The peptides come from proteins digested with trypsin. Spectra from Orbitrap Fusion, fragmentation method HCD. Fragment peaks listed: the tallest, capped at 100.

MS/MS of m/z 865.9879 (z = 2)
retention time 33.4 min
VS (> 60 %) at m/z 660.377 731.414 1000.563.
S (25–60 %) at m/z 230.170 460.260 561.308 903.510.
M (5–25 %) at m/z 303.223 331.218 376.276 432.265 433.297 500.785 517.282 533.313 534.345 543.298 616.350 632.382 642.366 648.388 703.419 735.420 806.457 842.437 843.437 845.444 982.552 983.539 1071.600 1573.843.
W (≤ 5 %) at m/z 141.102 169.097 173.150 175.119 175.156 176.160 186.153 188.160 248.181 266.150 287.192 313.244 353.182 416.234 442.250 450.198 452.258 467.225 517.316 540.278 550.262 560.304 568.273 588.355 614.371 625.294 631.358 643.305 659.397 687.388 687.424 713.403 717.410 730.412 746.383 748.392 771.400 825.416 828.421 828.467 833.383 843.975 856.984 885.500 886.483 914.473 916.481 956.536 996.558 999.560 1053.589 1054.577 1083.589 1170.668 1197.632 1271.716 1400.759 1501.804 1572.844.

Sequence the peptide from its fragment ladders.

The neutral mass of the precursor (m/z 865.9879, 2+) is 1729.961 Da.

Take water plus a proton (19.018) as the start and read the y series from the C-terminus:
y1 376.276: +357.258 = K(+229.16)
y2 433.297: +57.021 = G
y3 534.345: +101.048 = T
y4 648.388: +114.043 = N
y5 735.420: +87.032 = S
y6 806.457: +71.037 = A
y7 903.510: +97.053 = P
y8 1000.563: +97.053 = P
y9 1071.600: +71.037 = A
y10 1170.668: +99.068 = V
y11 1271.716: +101.048 = T
y12 1400.759: +129.043 = E
Subtract the last y ion from the whole peptide (MH+): 330.21 = T with the terminal +229.16

From the N-terminus, the b series, with one proton (1.007) as its origin:
b1 331.218: +330.211 = T with the terminal +229.16
b2 460.260: +129.042 = E
b3 561.308: +101.048 = T
b4 660.377: +99.069 = V
b5 731.414: +71.037 = A
b6 828.467: +97.053 = P
b8 996.558: +168.091 = possibly A + P
b9 1083.589: +87.031 = S
b10 1197.632: +114.043 = N
How far from the last b ion to MH+ minus water? 515.33 = an unresolved gap

Match = [+229.1629]-TETVAPPASNTGK[+229.1629], mass (calc.) = 1729.962 Da.

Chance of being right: 0.99
Explained peaks: 376.276 (y1), 433.297 (y2), 534.345 (y3), 648.388 (y4), 735.420 (y5), 806.457 (y6), 903.510 (y7), 452.258 (y7^2+), 1000.563 (y8), 500.785 (y8^2+), 1071.600 (y9), 1170.668 (y10), 1271.716 (y11), 1400.759 (y12), 331.218 (b1), 460.260 (b2), 561.308 (b3), 660.377 (b4), 731.414 (b5), 828.467 (b6), 996.558 (b8), 1083.589 (b9), 1197.632 (b10), 517.316 (y3-17), 631.358 (y4-17), 717.410 (y5-18), 885.500 (y7-18), 886.483 (y7-17), 982.552 (y8-18), 983.539 (y8-17), 1053.589 (y9-18), 1054.577 (y9-17), 442.250 (b2-18), 543.298 (b3-18), 642.366 (b4-18), 713.403 (b5-18), 303.223 (a1), 432.265 (a2), 533.313 (a3), 632.382 (a4), 703.419 (a5), 856.984 (precursor-18^2+), 141.102 (int AP-28), 169.097 (int AP), 266.150 (int APP), 353.182 (int PPAS), 467.225 (int PPASN), 568.273 (int PPASNT), 230.170 (intact tag)